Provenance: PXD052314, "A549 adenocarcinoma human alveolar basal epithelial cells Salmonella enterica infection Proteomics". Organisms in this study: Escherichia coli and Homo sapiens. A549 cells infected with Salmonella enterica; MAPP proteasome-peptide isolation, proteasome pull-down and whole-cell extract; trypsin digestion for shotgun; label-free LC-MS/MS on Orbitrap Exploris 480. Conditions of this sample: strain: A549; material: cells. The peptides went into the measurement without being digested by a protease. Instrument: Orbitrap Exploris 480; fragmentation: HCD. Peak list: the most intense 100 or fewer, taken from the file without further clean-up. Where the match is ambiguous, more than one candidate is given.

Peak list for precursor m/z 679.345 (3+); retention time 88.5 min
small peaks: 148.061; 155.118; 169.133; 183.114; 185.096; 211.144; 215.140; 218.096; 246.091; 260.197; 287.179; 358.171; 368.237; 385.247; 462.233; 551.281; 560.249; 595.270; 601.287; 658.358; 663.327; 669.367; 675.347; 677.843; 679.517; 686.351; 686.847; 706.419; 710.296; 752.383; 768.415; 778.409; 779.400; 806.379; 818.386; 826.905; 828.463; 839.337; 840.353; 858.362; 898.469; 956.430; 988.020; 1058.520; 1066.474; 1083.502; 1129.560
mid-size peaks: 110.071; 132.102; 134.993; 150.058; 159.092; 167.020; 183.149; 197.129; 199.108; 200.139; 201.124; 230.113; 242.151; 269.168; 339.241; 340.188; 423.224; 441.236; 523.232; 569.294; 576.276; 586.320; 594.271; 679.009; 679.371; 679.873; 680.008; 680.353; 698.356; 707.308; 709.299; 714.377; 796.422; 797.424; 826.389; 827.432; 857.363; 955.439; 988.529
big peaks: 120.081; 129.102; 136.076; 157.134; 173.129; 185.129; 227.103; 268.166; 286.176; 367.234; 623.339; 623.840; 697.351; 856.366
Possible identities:
#1 ALTVPELTQQVFDAKNMM (0.99)
Modifications: none
Calculated mass: 2035.0118 Da
Explained intensity: 43%
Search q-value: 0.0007
From protein: Tubulin beta chain (TUBB, P07437)
Protein's organism: Homo sapiens
Precursor neutral mass: 2035.013 Da
Residues whose order the peaks leave open: A1-L2, P5-Q9, K15-M17
Peak annotations:
Imm-F 120.081
y1 150.058
a2 157.134
b2 185.129
b3-H2O 268.166
b3-H2O M+1 269.168
b3 286.176
b3 M+1 287.179
int PEL 340.188
int TQQ 358.171
b4-H2O 367.234
b4-H2O M+1 368.237
b4 385.247
int PELT 441.236
int FDAK 462.233
y4 523.232
int PELTQ 569.294
y5 594.271
y5 M+1 595.270
int PELTQQ 697.351
int PELTQQ M+1 698.356
b7-H2O 706.419
y6 709.299
y6 M+1 710.296
y14++ 826.389
y7-NH3 839.337
y7 856.366
y7 M+1 857.363
y7 M+2 858.362
y8 955.439
y9-NH3 1066.474
y9 1083.502